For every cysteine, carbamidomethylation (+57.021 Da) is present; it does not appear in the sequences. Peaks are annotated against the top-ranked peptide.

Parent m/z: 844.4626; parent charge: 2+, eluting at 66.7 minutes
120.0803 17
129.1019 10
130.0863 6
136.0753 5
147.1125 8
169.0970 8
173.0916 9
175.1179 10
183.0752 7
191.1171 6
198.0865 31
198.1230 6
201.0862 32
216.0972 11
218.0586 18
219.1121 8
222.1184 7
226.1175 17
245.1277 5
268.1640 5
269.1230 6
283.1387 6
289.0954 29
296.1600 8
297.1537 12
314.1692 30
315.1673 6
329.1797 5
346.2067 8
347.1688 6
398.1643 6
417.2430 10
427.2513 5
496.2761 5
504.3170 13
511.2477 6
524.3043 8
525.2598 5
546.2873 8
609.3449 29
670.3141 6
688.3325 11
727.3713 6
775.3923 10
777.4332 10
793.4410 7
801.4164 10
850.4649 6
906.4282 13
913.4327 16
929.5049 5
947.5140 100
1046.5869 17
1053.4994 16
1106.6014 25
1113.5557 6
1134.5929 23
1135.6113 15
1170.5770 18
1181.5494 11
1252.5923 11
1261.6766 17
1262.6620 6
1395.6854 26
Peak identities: 147.1125 = y1+ +K | 524.3043 = y4+ +TYI | 793.4410 = y7+ +PTA | 850.4649 = y8+ +G | 947.5140 = y9+ +P | 1046.5869 = y10+ +V | 1261.6766 = y12+ +SQ | 201.0862 = b2+ +EA | 314.1692 = b3+ +L | 427.2513 = b4+ +L | 129.1019 = y1-H2O+ | 130.0863 = y1-NH3+ | 929.5049 = y9-H2O+ | 183.0752 = b2-H2O+ | 296.1600 = b3-H2O+ | 496.2761 = b5-H2O+ | 173.0916 = a2+ | 297.1537 = internal SQV-H2O | 315.1673 = internal SQV | 329.1797 = internal LSQ | 136.0753 = Imm-Y
Candidate: EALLSQVPGPTATYIK
Probability: 99%
PTMs: none; Formula: C77H126N18O24; Calculated mass: 1686.9192 Da; Error: -5.1 ppm; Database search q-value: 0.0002; Protein's organism: Mus musculus
Likely co-fragmented peptide: GCAFAQFMTQEAAQK, 2+, precursor 844.38. Ions: 218.0586 = b2+ | 289.0954 = b3+ | 346.2067 = y3+ | 417.2430 = y4+ | 546.2873 = y5+ | 775.3923 = y7+ | 906.4282 = y8+ | 1053.4994 = y9+ | 1181.5494 = y10+ | 1252.5923 = y11+

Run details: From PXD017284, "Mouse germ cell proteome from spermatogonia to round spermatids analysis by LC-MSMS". Sample: Mus musculus. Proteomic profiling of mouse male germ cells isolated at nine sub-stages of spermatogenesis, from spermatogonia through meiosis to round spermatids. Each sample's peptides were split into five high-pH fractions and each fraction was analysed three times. Sample details: material: male germ cells; fraction: fraction 3. Proteolysis: trypsin. For these measurements the instrument was Q Exactive HF and fragmentation was done by HCD.